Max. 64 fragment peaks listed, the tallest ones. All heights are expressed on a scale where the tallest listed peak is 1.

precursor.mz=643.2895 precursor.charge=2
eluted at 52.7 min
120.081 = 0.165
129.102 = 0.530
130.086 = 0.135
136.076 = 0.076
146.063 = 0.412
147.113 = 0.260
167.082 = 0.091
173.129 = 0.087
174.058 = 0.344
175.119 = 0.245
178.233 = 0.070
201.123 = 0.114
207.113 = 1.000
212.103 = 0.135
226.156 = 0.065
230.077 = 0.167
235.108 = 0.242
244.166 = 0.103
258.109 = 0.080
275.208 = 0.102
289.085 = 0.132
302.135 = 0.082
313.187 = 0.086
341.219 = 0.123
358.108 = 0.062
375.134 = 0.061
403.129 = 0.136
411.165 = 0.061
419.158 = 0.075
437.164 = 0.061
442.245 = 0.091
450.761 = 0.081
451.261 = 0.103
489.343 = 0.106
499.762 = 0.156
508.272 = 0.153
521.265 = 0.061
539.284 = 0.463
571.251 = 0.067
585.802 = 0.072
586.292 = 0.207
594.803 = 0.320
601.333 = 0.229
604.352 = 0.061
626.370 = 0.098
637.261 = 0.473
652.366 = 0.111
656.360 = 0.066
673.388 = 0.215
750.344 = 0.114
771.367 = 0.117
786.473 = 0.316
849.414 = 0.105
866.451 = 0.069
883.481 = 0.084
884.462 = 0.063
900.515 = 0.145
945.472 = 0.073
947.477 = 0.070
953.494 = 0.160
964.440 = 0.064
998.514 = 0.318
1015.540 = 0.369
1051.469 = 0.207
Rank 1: SFSDVLPES[Phospho]PK 0.99
Modified residues: phosphorylation on S9 | Matched intensity: 43% | Backbone bonds with an ion: 8 of 10 | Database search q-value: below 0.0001 | Protein: GTPase-activating Rap/Ran-GAP domain-like protein 3 (Garnl3, Q3V0G7) | Protein positions: 447-457 | Neutral mass: 1284.564 Da
Annotated peaks: 120.081 -> Imm-F, 129.102 -> y1-H2O, 130.086 -> y1-NH3, 147.113 -> y1, 207.113 -> a2, 226.156 -> y2-H2O, 235.108 -> b2, 244.166 -> y2, 302.135 -> internal SDV, 313.187 -> y3-H3PO4, 411.165 -> y3, 419.158 -> b4-H2O, 437.164 -> b4, 539.284 -> y5-H3PO4, 637.261 -> y5, 652.366 -> y6-H3PO4, 750.344 -> y6, 849.414 -> y7, 953.494 -> y9-H3PO4, 964.440 -> y8, 1051.469 -> y9

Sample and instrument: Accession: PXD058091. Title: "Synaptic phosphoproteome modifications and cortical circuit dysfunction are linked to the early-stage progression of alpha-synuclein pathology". Species sampled: Mus musculus. Mice were injected in the cortex or striatum with mouse alpha-synuclein preformed fibrils (PFFs) or monomeric alpha-synuclein as control to model early synucleinopathy. Phosphoproteomics of sensorimotor cortex homogenates 3 months post-injection compares PFF- versus monomer-injected animals for each injection site. Sample conditions: strain: C57; material: sensorimotor cortex homogenate; treatment: monomeric alpha-synuclein (control); time: 3 months post-injection; extract: phosphopeptide enrichment (PolyMAC). Cleavage enzyme: trypsin. Peptides were fragmented with HCD and the spectra were recorded on Orbitrap Fusion Lumos.